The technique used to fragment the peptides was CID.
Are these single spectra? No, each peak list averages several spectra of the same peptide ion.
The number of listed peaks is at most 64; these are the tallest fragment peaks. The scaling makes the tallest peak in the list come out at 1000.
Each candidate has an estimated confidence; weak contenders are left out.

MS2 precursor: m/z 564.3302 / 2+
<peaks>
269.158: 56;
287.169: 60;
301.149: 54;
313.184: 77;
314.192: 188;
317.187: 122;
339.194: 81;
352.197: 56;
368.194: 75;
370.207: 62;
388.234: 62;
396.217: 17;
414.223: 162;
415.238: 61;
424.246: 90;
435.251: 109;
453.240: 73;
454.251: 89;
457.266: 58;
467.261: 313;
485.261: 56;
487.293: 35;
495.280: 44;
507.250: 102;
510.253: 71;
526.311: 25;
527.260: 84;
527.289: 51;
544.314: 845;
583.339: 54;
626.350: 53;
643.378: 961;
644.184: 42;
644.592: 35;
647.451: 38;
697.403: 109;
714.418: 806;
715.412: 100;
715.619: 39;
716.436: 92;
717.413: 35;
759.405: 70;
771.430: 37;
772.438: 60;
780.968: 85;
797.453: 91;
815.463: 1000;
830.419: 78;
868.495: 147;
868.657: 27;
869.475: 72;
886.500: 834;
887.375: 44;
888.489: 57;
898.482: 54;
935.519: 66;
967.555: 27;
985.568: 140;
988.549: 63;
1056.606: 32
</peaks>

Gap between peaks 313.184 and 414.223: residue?
Observed 101.039, residue mass 101.048, matched to threonine (T).

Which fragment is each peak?
313.184 b4; 317.187 y3; 396.217 b5-H2O; 414.223 b5; 457.266 a6; 467.261 b6-H2O; 485.261 b6; 487.293 y5; 527.289 y6-NH3; 544.314 y6; 626.350 y7-NH3; 643.378 y7; 697.403 y8-NH3; 714.418 y8; 715.412 y8+i; 797.453 y9-H2O; 815.463 y9; 868.495 y10-H2O; 869.475 y10-NH3; 886.500 y10; 935.519 b12-H2O; 967.555 y11-H2O; 985.568 y11; 1056.606 y12

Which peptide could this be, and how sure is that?
- AAVATAVGVAAAR - 99%